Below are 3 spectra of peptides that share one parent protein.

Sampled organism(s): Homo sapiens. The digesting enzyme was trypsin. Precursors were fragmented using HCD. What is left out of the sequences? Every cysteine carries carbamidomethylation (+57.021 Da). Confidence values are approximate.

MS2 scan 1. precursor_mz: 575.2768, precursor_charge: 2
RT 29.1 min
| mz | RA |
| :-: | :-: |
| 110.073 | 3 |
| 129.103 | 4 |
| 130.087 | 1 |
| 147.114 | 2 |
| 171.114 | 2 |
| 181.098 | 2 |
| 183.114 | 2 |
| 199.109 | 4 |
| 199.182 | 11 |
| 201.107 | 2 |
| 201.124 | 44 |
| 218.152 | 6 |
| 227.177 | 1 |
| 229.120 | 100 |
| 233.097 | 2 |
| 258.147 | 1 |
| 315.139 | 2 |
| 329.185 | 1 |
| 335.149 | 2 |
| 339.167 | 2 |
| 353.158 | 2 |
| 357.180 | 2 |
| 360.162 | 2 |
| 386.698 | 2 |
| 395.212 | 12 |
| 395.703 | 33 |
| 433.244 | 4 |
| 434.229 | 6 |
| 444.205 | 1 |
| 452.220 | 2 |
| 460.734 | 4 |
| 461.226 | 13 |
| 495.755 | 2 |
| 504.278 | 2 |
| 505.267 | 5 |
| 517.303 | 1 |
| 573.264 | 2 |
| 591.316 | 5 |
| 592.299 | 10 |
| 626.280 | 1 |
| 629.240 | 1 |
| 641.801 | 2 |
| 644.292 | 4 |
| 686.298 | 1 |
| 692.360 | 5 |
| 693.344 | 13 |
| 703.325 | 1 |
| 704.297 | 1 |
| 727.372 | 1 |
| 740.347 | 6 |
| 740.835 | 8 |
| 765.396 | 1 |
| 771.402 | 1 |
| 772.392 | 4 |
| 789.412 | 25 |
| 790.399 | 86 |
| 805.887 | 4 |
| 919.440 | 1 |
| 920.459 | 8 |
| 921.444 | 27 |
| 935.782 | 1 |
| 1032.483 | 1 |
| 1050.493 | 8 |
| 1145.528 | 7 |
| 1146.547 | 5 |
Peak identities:
147.114 → y1 +K
218.152 → y2 +A
434.229 → y4 +SQ[Deamidated]
505.267 → y5 +A
592.299 → y6 +S
693.344 → y7 +T
790.399 → y8 +P
395.703 → y8++
921.444 → y9 +M
461.226 → y9++
1050.493 → y10 +E
229.120 → b2 +VE
360.162 → b3 +M
129.103 → y1-H2O
130.087 → y1-NH3
329.185 → y3-H2O
772.392 → y8-H2O
386.698 → y8-H2O++
452.220 → y9-H2O++
1032.483 → y10-H2O
201.124 → a2
171.114 → PT-CO internal
181.098 → PT-H2O internal
199.109 → PT internal
357.180 → PTSA internal
Peptide call: VEMPTSASQ[Deamidated]AK
P(correct): 99%
Other possibilities: -

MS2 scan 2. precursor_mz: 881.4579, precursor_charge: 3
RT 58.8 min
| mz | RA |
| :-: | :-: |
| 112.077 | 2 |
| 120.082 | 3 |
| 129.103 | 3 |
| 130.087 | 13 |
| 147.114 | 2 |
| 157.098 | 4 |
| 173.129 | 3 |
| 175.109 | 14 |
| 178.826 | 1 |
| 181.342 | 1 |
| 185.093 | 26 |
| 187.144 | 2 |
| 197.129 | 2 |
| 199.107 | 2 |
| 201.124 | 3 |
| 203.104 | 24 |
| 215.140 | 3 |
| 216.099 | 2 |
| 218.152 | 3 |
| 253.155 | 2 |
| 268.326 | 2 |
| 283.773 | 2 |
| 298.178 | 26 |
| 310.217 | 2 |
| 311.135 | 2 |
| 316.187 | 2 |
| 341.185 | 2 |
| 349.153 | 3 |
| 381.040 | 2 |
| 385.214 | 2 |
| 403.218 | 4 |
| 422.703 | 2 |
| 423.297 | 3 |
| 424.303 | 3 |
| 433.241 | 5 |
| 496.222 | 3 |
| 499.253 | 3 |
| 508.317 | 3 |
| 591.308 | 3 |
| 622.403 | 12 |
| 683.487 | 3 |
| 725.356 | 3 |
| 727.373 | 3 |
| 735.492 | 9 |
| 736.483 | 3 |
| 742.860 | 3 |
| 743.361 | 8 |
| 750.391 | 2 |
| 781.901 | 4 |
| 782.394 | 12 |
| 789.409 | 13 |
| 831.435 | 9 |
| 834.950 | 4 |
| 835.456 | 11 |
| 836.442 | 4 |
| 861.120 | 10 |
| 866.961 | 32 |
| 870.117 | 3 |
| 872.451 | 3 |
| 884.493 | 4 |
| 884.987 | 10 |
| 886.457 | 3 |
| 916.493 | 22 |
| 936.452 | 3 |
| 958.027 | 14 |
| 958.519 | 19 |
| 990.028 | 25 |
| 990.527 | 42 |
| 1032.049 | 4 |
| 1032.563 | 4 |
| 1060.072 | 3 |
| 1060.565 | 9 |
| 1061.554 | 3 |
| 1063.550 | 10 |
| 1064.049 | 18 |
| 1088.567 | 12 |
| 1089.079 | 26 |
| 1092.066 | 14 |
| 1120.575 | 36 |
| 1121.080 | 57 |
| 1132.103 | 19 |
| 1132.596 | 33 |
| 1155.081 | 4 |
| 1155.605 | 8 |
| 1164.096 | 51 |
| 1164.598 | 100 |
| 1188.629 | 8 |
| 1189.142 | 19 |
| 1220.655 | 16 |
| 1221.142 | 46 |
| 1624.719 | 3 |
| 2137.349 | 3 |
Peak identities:
147.114 → y1 +K
218.152 → y2 +A
433.241 → y4 +SQ
591.308 → y6 +SA
789.409 → y8 +PT
936.452 → y9 +M[Oxidation]
725.356 → y13++
781.901 → y14++ +I
831.435 → y15++ +V
866.961 → y16++ +A
916.493 → y17++ +V
990.028 → y18++ +F
1063.550 → y19++ +F
1092.066 → y20++ +G
1120.575 → y21++ +G
1164.096 → y22++ +S
1220.655 → y23++ +L
203.104 → b2 +TT
316.187 → b3 +L
403.218 → b4 +S
129.103 → y1-H2O
130.087 → y1-NH3
201.124 → y2-NH3
872.451 → y9-CH4SO
834.950 → y16-CH4SO++
884.493 → y17-CH4SO++
958.027 → y18-CH4SO++
1060.072 → y20-CH4SO++
1132.103 → y22-CH4SO++
1155.081 → y22-H2O++
185.093 → b2-H2O
298.178 → b3-H2O
385.214 → b4-H2O
499.253 → b6-H2O
1061.554 → b20-NH3++
175.109 → a2
349.153 → SGGF internal
120.082 → immonium F
990.527 → y18++ iso1
1064.049 → y19++ iso1
1121.080 → y21++ iso1
1132.596 → y22-CH4SO++ iso1
1164.598 → y22++ iso1
Peptide call: TTLSGGFFVAVIERVEM[Oxidation]PTSASQAK
P(correct): 99%
Other possibilities: -

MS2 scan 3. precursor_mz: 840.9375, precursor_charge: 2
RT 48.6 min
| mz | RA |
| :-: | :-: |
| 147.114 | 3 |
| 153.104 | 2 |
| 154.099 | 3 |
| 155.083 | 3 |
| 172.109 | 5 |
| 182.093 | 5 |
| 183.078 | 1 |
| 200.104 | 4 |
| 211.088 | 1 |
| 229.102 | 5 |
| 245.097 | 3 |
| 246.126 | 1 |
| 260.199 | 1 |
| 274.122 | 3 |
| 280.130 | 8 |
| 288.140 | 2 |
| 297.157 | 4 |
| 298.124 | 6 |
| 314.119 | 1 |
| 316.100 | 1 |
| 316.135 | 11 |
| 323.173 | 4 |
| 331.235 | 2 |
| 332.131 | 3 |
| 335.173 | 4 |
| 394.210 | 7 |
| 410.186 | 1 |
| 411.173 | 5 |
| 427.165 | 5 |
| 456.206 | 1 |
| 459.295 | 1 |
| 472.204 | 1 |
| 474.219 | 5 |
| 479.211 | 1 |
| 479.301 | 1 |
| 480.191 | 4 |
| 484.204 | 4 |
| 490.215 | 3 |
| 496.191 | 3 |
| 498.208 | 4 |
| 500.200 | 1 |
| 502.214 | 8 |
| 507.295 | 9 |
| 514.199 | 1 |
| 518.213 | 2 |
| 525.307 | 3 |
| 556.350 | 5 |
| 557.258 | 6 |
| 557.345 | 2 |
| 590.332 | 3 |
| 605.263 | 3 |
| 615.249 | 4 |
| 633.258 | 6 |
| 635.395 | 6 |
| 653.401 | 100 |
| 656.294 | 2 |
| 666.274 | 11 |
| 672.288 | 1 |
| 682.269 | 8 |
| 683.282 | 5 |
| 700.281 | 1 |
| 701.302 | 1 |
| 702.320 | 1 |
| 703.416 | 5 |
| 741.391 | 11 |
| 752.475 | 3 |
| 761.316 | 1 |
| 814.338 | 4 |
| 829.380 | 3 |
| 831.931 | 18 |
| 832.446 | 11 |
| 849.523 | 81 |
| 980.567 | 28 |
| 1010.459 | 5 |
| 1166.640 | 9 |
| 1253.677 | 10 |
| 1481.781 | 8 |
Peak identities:
147.114 → y1 +K
260.199 → y2 +I
331.235 → y3 +A
459.295 → y4 +Q
556.350 → y5 +P
653.401 → y6 +P
752.475 → y7 +V
849.523 → y8 +P
980.567 → y9 +M
1166.640 → y10 +W
1253.677 → y11 +S
1481.781 → y13 +PM
741.391 → y13++
200.104 → b2 +QA
297.157 → b3 +P
182.093 → b2-H2O
183.078 → b2-NH3
280.130 → b3-NH3
410.186 → b4-H2O
411.173 → b4-NH3
498.208 → b5-NH3
814.338 → b7-H2O
1010.459 → b9-H2O
172.109 → a2
831.931 → p-H2O++
229.102 → PM internal
246.126 → SW-CO internal
274.122 → SW internal
298.124 → PMS-H2O internal
316.135 → PMS internal
323.173 → PPQ internal
394.210 → PPQA internal
502.214 → PMSW internal
507.295 → PPQAI internal
590.332 → PVPPQA internal
633.258 → PMSWM internal
Peptide call: QAPMSWMPVPPQAIK
P(correct): 99%
Other possibilities: -

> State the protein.
Putative methyltransferase NSUN5C (NSUN5P2, Q63ZY6).

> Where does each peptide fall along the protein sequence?
QAPMSWMPVPPQAIK (42-56), TTLSGGFFVAVIERVEMPTSASQAK (227-251), VEMPTSASQAK (241-251).

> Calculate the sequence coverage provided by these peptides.
The protein has 315 residues and they cover 40 of them (13%).